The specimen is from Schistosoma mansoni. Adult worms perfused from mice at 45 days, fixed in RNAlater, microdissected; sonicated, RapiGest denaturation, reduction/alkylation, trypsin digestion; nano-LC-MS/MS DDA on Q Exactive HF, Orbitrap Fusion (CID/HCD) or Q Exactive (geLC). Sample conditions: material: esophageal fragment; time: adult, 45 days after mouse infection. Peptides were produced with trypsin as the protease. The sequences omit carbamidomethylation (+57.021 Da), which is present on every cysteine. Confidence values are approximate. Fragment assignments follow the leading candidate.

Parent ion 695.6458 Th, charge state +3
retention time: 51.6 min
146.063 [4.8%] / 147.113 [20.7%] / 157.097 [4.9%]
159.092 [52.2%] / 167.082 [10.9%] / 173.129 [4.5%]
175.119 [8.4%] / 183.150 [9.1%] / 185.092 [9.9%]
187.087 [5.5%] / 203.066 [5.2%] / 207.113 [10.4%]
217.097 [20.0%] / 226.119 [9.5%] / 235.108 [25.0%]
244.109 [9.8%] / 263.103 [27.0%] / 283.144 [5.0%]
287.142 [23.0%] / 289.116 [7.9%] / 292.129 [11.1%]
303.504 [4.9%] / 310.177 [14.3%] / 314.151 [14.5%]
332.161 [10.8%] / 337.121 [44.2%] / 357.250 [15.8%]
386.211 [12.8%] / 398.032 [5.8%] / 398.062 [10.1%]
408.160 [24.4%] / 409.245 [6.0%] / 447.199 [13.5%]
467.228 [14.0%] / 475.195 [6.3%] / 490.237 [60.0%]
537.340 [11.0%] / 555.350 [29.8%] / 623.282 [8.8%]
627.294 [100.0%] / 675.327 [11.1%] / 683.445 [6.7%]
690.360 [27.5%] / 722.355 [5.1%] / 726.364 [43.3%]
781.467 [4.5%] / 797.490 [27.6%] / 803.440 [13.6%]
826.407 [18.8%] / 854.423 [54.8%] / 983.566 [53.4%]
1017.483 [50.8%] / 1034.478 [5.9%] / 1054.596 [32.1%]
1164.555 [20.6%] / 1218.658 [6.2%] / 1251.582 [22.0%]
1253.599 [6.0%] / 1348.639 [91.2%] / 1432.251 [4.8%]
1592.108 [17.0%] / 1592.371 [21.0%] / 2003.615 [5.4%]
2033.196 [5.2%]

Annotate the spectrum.
627.294: y6+; 1348.639: y12+; 490.237: y5+; 854.423: y8+; 159.092: immonium W; 1017.483: y9+; 726.364: y7+; 263.103: b2+; 235.108: a2+; 1251.582: y11+; 1164.555: y10+; 314.151: y6++; 292.129: int(YQ); 167.082: int(PS-H2O); 332.161: int(PSF); 185.092: int(PS); 244.109: int(GW); 623.282: int(PSFYQ); 175.119: y1+; 289.116: int(SGSG); 203.066: int(DS); 722.355: int(PSFYQV); 157.097: int(PS-CO)

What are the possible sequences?
FDSGSGWPSFYQVHGSNGR
ID confidence: almost certain, 99%

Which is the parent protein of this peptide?
Peptide-methionine (R)-S-oxide reductase (A0A3Q0KSP6), residues 77 to 95; number of other genes with the same peptide: 1.

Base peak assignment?
You are looking at y6+ at m/z 627.294, which corresponds to the last 6 residues (HGSNGR), charge 1+.

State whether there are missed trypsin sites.
No, none.

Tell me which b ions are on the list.
b2.